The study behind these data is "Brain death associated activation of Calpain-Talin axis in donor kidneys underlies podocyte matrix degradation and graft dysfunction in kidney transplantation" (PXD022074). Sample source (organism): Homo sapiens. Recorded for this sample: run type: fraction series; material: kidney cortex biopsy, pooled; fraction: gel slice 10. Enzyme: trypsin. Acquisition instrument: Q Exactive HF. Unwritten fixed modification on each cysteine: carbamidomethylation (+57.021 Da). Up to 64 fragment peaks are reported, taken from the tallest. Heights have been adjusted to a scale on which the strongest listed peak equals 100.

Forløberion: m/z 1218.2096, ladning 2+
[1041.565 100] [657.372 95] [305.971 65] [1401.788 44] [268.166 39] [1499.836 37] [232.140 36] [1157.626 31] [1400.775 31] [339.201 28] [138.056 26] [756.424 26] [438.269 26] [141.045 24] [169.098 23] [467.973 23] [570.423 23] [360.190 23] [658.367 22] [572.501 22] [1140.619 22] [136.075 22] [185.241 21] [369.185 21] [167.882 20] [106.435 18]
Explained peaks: y2+ +GR (232.140), y7+ (657.372), y8+ +V (756.424), y11+ +GEV (1041.565), y12+ +V (1140.619), y14+ +FL (1400.775), y15+ +V (1499.836), b3+ +AVP (268.166), b4+ +A (339.201), b5+ +V (438.269), int PA (169.098), y14+ iso1 (1401.788)
Sequence: AVPAVLGSAGLVFLVGEVVPAAVSGR, probability 0.90
Modified residues: none
Monoisotopic mass: 2434.3948 Da
Error: +4.0 ppm
Share of listed intensity explained: 58%
Protein: Metal transporter CNNM3 (CNNM3, Q8NE01)
Organism: Homo sapiens
Order not shown by the fragments: A1-P3, L6-L11, F13-L14, G16-V18, P20-S24, G25-R26